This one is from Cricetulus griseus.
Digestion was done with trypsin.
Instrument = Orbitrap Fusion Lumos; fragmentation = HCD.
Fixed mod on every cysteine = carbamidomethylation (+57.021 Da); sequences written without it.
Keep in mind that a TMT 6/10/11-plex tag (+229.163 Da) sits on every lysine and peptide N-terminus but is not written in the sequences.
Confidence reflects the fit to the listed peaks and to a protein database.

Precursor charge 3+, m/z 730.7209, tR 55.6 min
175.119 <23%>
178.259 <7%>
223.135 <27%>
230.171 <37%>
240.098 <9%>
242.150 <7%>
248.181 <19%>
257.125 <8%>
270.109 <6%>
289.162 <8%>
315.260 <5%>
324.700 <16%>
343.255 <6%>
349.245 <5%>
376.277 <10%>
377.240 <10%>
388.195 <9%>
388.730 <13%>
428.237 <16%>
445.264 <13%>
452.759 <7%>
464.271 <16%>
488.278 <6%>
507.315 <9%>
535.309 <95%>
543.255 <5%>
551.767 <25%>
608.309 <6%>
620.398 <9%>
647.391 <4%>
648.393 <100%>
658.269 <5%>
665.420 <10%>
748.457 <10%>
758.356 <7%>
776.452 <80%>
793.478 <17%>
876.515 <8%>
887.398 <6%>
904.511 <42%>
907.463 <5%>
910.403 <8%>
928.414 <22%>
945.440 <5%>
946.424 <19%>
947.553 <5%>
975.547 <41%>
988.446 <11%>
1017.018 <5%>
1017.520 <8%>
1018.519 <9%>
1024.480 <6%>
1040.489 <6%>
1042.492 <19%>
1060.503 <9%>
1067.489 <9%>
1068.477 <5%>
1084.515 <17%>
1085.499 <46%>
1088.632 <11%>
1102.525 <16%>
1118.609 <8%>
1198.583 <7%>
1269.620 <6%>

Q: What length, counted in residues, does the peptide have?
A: A total of 17 residues.

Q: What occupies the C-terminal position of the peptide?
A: Arginine, R.

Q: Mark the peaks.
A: 175.12 y1, 445.26 y3, 223.14 y3²⁺, 388.20 y6²⁺, 1102.53 y9, 551.77 y9²⁺, 608.31 y10²⁺, 907.46 y16²⁺, 377.24 b1, 464.27 b2, 535.31 b3, 648.39 b4, 776.45 b5, 904.51 b6, 975.55 b7, 1088.63 b8, 428.24 y3-NH3, 758.36 y6-NH3, 887.40 y7-NH3, 988.45 y8-NH3, 1084.52 y9-H2O, 1085.50 y9-NH3, 1198.58 y10-NH3, 1269.62 y11-NH3, 349.25 a1, 507.32 a3, 620.40 a4, 748.46 a5, 876.52 a6, 947.55 a7, 242.15 internal-LQ, 257.13 internal-QQ, 658.27 internal-PTENTD, 230.17 whole tag

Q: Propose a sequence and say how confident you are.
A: FSALQQALPTENTDNRR
Est. probability: 99%